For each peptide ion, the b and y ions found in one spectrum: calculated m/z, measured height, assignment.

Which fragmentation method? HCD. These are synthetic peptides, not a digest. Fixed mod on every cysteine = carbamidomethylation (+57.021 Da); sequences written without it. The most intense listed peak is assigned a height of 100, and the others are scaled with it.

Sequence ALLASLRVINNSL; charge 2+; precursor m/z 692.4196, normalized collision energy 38
132.1019	11% [y1]
185.1284	100% [b2]
219.1339	20% [y2]
298.2125	33% [b3]
369.2496	4% [b4]
456.2816	3% [b5]
569.3657	3% [b6]
725.4669	25% [b7]
815.4734	11% [y7]
824.5353	12% [b8]
928.5574	13% [y8]
937.6193	14% [b9]
1015.5895	34% [y9]
1051.6622	19% [b10]
1086.6266	46% [y10]
1165.7052	9% [b11]
1199.7107	21% [y11]

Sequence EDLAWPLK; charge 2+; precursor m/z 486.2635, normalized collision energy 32
147.1128	29% [y1]
245.0768	14% [b2]
260.1969	12% [y2]
357.2496	100% [y3]
358.1609	4% [b3]
543.3289	43% [y4]
614.3661	32% [y5]
727.4501	12% [y6]
842.4771	5% [y7]

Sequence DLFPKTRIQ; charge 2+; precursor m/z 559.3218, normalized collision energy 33
147.0764	12% [y1]
229.1183	46% [b2]
260.1605	2% [y2]
323.2057	5% [y5^2]
371.7321	92% [y6^2]
376.1867	5% [b3]
416.2616	2% [y3]
429.7452	3% [b7^2]
445.2664	42% [y7^2]
486.2873	1% [b8^2]
501.8084	5% [y8^2]
517.3093	17% [y4]
645.4042	15% [y5]
742.4570	100% [y6]
889.5254	8% [y7]

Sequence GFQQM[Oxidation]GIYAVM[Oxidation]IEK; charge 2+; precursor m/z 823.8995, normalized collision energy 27
147.1128	8% [y1]
205.0972	22% [b2]
276.1554	14% [y2]
333.1557	25% [b3]
389.2395	16% [y3]
461.2143	13% [b4]
536.2748	46% [y4]
593.7960	3% [y10^2]
608.2497	18% [b5]
635.3433	26% [y5]
657.8253	14% [y11^2]
665.2712	3% [b6]
706.3804	42% [y6]
721.8546	17% [y12^2]
778.3552	13% [b7]
795.3887	2% [y13^2]
869.4437	100% [y7]
941.4186	6% [b8]
982.5278	13% [y8]
1012.4557	5% [b9]
1039.5492	79% [y9]
1111.5240	6% [b10]
1186.5846	41% [y10]
1258.5594	2% [b11]
1314.6432	23% [y11]
1371.6436	2% [b12]

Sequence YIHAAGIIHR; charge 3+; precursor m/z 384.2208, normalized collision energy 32
156.5926	16% [y2^2]
175.1190	66% [y1]
213.1346	18% [y3^2]
269.6766	2% [y4^2]
298.1874	5% [y5^2]
312.1779	100% [y2]
333.7059	5% [y6^2]
369.2245	3% [y7^2]
414.2136	29% [b3]
420.2423	1% [b8^2]
425.2619	79% [y3]
437.7539	26% [y8^2]
485.2507	9% [b4]
538.3460	6% [y4]
556.2878	6% [b5]
595.3674	28% [y5]
613.3093	29% [b6]
666.4045	48% [y6]
726.3933	5% [b7]
737.4417	47% [y7]

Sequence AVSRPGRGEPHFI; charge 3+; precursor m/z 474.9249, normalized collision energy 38
132.1019	8% [y1]
171.1128	11% [b2]
258.1448	2% [b3]
279.1703	18% [y2]
362.7143	6% [b7^2]
391.2250	5% [b8^2]
414.2459	8% [b4]
455.7463	79% [b9^2]
504.2727	78% [b10^2]
505.2643	4% [y9^2]
513.2820	4% [y4]
572.8021	100% [b11^2]
626.8309	2% [y11^2]
646.3364	3% [b12^2]
781.4427	1% [b8]
1007.5381	8% [b10]
1009.5214	2% [y9]

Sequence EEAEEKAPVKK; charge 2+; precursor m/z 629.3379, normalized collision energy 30
147.1128	100% [y1]
259.0925	44% [b2]
275.2078	67% [y2]
330.1296	37% [b3]
471.3289	82% [y4]
500.2953	99% [y9^2]
542.3661	76% [y5]
564.8166	45% [y10^2]
588.2148	30% [b5]
670.4610	43% [y6]
787.3469	49% [b7]
799.5036	58% [y7]
928.5462	36% [y8]
983.4680	52% [b9]
999.5833	44% [y9]
1111.5630	48% [b10]

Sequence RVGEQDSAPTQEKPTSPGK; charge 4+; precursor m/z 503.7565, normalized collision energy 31
147.1128	5% [y1]
204.1343	3% [y2]
256.1768	12% [b2]
285.6534	3% [b5^2]
293.6634	3% [y6^2]
301.1870	17% [y3]
313.1983	8% [b3]
343.1668	2% [b6^2]
386.6828	6% [b7^2]
388.2191	3% [y4]
390.5435	22% [y11^3]
442.2408	34% [b4]
443.2332	8% [y13^3]
486.2614	3% [y9^2]
489.2667	1% [y5]
536.7853	15% [y10^2]
570.2994	15% [b5]
585.3117	100% [y11^2]
586.3195	42% [y6]
620.8303	18% [y12^2]
664.3463	12% [y13^2]
685.3264	16% [b6]
714.4145	5% [y7]
721.8597	9% [y14^2]
772.3584	12% [b7]
843.4570	10% [y8]
971.5156	5% [y9]
1072.5634	4% [y10]
1169.6161	3% [y11]